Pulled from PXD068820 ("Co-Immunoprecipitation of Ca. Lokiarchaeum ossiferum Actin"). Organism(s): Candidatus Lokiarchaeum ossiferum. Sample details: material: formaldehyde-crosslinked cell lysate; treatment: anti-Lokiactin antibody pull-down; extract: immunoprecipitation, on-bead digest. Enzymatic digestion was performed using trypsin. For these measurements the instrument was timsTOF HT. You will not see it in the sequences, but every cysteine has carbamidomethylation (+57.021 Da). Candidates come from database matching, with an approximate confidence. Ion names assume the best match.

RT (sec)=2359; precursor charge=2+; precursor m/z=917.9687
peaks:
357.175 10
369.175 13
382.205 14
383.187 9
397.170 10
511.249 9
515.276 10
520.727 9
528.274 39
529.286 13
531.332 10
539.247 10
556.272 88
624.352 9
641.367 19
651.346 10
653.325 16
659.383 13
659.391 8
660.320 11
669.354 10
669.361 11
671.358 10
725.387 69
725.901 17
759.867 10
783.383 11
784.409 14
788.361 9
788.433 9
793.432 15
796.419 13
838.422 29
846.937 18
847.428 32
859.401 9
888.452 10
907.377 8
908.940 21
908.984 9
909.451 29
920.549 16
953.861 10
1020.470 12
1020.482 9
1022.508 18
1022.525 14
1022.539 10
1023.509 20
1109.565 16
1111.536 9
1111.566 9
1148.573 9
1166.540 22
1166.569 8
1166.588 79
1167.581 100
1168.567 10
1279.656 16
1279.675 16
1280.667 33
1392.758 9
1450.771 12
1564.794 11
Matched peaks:
531.332	y4
659.383	y5 +Q
788.433	y6 +E
1022.525	y8 +SF
1109.565	y9 +S
1166.588	y10 +G
1279.656	y11 +I
1392.758	y12 +L
725.387	y13^2 +G
1564.794	y14 +D
846.937	y15^2 +Q
556.272	b6
669.354	b7 +I
788.361	b15^2
641.367	y5-18
1148.573	y10-18
838.422	y15-17^2
539.247	b6-17
651.346	b7-18
528.274	a6
909.451	prec-17^2
1167.581	y10 13C
Proposed sequence: AAQDGLIGSSFEQDRLK
Match probability: 99%
Modified residues: none
Calculated mass: 1833.9221 Da
Precursor mass error: +0.4 ppm
Intensity explained: 53%
Backbone bonds with an ion: 12 of 16
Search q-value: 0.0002
Protein: Chromosome partition protein Smc (NEF87_002809, A0ABY6HSN6)
Location: 102-118
Organism: Candidatus Lokiarchaeum
Precursor neutral mass: 1833.923 Da
Residues the ladder does not order: S10-F11, D14-R15, L16-K17